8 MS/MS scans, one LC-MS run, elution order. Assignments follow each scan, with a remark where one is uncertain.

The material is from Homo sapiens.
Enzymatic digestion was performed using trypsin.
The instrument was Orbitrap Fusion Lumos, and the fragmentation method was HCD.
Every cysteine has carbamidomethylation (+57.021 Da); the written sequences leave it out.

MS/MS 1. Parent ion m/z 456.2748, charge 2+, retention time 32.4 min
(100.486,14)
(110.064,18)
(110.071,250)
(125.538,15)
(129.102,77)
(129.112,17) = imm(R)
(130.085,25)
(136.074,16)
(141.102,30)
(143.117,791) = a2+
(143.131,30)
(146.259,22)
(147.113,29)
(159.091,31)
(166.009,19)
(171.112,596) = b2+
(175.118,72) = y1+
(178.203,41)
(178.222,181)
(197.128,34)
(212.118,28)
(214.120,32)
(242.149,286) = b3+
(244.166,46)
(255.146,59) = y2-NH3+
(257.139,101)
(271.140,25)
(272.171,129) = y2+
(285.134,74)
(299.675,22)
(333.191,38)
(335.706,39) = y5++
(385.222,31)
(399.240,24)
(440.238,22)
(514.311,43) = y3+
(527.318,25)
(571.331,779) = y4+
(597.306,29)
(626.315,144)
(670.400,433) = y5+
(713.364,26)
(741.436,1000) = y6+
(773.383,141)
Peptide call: AVAVGK[+114.0429]PR (prob. 0.99)
Chemical formula: C39H70N14O11
Measured neutral mass: 910.535 Da

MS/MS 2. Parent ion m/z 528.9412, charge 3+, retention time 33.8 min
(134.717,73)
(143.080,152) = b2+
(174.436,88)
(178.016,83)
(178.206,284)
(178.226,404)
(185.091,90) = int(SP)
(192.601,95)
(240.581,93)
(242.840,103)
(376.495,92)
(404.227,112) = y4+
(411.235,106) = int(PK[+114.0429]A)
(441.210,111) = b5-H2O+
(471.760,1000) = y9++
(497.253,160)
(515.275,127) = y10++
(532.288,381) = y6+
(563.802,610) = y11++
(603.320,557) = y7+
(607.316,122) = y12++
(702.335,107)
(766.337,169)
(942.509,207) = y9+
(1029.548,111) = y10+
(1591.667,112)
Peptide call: AAQTSPSPK[+114.0429]AGAATGR (prob. 0.99)
Chemical formula: C64H109N23O24
Measured neutral mass: 1583.802 Da

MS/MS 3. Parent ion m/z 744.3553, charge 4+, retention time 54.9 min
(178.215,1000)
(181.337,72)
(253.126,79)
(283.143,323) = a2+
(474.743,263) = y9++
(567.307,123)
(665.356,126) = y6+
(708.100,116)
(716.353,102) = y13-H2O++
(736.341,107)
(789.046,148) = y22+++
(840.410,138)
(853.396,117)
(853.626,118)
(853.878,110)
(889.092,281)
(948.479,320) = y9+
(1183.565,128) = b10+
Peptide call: FYGKNSSYVHGGLDSN[+0.9840]GK[+114.0429]PADAVYGQK (prob. 0.50) or FYGKN[+0.9840]SSYVHGGLDSNGK[+114.0429]PADAVYGQK (prob. 0.05)
Measured neutral mass: 2973.392 Da

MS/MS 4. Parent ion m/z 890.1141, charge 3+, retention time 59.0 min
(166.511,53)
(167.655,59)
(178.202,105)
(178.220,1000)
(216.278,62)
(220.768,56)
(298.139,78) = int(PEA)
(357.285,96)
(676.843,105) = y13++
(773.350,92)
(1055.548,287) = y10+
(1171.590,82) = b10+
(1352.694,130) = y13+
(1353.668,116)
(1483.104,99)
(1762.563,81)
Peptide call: K[+114.0429]ELQAEATVSGSPEAPGTNVVSEPR picked at isotope +1 (prob. 0.60)
Measured neutral mass: 2667.320 Da (M+1 peak)

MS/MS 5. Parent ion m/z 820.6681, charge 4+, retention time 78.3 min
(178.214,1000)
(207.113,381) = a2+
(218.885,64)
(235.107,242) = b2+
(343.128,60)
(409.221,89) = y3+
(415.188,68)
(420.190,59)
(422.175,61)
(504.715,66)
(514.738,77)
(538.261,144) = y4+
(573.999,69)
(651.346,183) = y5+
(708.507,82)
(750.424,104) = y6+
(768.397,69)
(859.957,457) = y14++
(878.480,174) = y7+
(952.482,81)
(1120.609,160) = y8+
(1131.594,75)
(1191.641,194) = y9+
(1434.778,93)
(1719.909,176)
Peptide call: SFASQQQKPEDTTIPSTELAK[+114.0429]QVIEYAR (prob. 0.90)
Chemical formula: C142H227N39O50
Measured neutral mass: 3278.643 Da

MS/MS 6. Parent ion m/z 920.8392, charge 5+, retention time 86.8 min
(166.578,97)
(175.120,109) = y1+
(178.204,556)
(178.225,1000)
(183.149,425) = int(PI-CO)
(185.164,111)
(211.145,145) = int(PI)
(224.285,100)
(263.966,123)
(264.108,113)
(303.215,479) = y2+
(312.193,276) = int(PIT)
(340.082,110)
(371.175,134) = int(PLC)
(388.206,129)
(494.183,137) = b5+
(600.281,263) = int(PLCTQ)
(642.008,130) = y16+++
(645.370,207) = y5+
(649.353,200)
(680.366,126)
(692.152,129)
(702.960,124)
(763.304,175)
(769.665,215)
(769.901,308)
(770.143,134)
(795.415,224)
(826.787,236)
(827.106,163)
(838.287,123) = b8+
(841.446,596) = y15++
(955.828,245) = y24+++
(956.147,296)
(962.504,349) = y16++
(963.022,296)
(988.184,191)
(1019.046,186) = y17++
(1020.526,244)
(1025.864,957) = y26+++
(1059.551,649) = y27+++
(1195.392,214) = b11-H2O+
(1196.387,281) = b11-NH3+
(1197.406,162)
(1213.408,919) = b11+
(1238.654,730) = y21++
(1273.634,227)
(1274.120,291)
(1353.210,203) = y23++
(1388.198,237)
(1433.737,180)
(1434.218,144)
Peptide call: ASGDYDNDCTNPITPLCTQPDQVIK[+114.0429]GGASIIQCHILNDKR picked at isotope +1 (prob. 0.90)
Chemical formula: C191H308N58O68S3
Measured neutral mass: 4599.160 Da (M+1 peak)

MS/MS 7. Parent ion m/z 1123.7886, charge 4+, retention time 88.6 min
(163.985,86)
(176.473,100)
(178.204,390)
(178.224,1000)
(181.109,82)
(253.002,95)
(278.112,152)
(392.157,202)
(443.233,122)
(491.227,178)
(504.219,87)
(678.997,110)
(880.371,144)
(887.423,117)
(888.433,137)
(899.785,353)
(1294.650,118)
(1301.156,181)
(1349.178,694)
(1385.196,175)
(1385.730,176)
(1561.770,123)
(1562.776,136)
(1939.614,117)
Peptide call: not identified
Measured neutral mass: 4491.125 Da

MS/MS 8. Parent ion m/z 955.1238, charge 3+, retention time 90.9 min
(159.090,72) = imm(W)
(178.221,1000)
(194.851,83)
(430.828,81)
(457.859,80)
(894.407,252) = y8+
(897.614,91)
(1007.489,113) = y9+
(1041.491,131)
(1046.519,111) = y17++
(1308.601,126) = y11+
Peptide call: SAEEPQEK[+114.0429]VDLTLDWLTETSEEAK picked at isotope +1 (prob. 0.60)
Measured neutral mass: 2862.350 Da (M+1 peak)